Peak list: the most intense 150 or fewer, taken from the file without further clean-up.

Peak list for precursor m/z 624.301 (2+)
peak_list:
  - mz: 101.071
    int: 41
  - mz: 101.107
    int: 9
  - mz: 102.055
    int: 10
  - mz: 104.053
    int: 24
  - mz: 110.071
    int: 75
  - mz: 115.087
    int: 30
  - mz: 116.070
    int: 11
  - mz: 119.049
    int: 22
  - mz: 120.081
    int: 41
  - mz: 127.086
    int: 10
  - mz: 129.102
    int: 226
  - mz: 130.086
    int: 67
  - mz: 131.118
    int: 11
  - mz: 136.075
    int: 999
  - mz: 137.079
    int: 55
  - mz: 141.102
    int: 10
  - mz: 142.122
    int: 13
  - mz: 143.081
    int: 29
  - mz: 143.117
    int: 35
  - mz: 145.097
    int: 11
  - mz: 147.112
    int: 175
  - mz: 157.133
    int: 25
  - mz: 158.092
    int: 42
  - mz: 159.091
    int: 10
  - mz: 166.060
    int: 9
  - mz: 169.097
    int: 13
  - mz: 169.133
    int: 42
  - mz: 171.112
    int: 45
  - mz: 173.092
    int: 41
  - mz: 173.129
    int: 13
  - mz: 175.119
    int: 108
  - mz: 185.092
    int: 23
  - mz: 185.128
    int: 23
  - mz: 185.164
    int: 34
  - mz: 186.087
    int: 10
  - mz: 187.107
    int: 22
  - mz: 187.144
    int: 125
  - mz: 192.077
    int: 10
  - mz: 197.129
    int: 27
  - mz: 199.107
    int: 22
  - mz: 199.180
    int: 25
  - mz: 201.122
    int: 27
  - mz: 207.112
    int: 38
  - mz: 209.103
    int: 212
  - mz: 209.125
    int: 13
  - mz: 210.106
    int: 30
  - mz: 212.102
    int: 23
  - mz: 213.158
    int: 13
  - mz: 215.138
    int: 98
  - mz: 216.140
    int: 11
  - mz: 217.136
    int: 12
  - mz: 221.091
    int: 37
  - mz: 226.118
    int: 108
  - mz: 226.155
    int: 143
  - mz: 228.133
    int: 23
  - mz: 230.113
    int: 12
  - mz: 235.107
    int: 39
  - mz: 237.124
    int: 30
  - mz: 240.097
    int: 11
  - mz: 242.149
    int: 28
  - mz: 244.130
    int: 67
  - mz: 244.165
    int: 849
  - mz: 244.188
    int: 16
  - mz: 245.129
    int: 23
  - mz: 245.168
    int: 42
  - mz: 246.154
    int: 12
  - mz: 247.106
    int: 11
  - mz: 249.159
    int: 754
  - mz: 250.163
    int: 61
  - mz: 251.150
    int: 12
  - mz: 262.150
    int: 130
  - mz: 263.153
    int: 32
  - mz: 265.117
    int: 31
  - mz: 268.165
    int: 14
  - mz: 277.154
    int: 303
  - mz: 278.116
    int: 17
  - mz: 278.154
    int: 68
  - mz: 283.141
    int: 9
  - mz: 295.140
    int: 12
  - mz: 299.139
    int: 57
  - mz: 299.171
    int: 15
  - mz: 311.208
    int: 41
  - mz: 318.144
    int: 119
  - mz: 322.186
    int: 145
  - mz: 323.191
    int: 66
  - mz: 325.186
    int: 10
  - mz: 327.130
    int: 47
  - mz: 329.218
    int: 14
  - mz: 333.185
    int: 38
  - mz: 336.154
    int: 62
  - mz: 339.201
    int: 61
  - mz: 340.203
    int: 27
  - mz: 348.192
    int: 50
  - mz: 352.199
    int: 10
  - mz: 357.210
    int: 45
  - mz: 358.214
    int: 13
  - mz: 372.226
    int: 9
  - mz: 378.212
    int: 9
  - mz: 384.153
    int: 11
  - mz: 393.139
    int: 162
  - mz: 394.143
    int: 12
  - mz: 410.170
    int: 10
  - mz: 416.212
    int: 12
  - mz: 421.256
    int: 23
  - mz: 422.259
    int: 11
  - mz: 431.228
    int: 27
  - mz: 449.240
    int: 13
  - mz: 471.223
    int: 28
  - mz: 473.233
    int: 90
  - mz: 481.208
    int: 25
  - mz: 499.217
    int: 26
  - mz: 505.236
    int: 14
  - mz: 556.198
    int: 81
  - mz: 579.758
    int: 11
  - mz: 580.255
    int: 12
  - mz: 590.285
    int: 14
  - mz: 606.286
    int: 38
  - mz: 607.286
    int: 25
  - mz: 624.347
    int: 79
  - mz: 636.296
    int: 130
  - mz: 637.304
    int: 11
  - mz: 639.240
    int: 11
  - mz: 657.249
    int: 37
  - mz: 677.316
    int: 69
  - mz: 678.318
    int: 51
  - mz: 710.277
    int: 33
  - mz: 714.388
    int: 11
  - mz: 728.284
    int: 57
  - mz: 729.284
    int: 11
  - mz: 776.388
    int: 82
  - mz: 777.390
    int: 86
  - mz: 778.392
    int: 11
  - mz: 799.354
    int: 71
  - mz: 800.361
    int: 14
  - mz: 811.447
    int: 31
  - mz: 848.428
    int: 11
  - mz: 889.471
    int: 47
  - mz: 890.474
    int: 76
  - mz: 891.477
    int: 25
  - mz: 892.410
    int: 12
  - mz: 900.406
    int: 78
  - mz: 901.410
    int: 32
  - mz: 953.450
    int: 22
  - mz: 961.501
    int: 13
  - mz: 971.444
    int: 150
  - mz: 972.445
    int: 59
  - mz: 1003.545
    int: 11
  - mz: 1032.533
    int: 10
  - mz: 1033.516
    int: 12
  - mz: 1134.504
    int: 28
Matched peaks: 147.11 = y1 | 244.17 = y2 | 416.21 = y4 | 473.23 = y5 | 237.12 = y5(2+) | 636.30 = y6 | 799.35 = y7 | 900.41 = y8 | 971.44 = y9 | 1134.50 = y10 | 277.15 = b2 | 348.19 = b3 | 449.24 = b4 | 129.10 = y1-18 | 130.09 = y1-17 | 226.16 = y2-18 | 431.23 = b4-18 | 249.16 = a2 | 145.10 = internal AT-28 | 173.09 = internal AT | 207.11 = internal YA-28 | 221.09 = internal YG | 235.11 = internal YA | 247.11 = internal TY-18 | 265.12 = internal TY | 299.14 = internal YY-28 | 318.14 = internal YAT-18 | 327.13 = internal YY | 336.15 = internal YAT | 384.15 = internal YYG | 393.14 = internal YGGD | 499.22 = internal YATY | 101.11 = imm K | 136.08 = imm Y | 137.08 = imm Y isotope | 245.17 = y2 isotope | 250.16 = a2 isotope | 394.14 = internal YGGD isotope | 637.30 = y6 isotope | 800.36 = y7 isotope | 901.41 = y8 isotope | 972.45 = y9 isotope
Possible identities:
#1 LYATYYGGDPK (prob. 99%)
Modified residues: none; Chemical formula: C59H82N12O18; Explained intensity: 59%; Source protein: Alanine--tRNA ligase (PCOR1329_LOCUS26152, A0ABN9S382); Measured neutral mass: 1246.587 Da
Further peaks fit a co-eluting peptide: AATIIVATGADSR [z=2] - 143.08 = b2 | 175.12 = y1 | 244.13 = b3 | 262.15 = y2 | 357.21 = b4 | 505.24 = y5 | 606.29 = y6 | 677.32 = y7 | 776.39 = y8 | 889.47 = y9

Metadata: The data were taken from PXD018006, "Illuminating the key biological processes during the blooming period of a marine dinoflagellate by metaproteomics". Organism(s): Prorocentrum donghaiense. Trypsin digestion, Strata-X C18 desalting, high-pH reversed-phase fractionation into 10 fractions, each analysed twice by nano-LC-MS/MS on a Q Exactive HF, data-dependent top-30 acquisition, label-free. The sample: material: cells (field phytoplankton); setting: coastal sea, dinoflagellate bloom area; extract: tryptic peptides, high-pH reversed-phase fraction. Peptides were generated by digestion with trypsin. The spectra come from Q Exactive HF, and fragmentation was by HCD.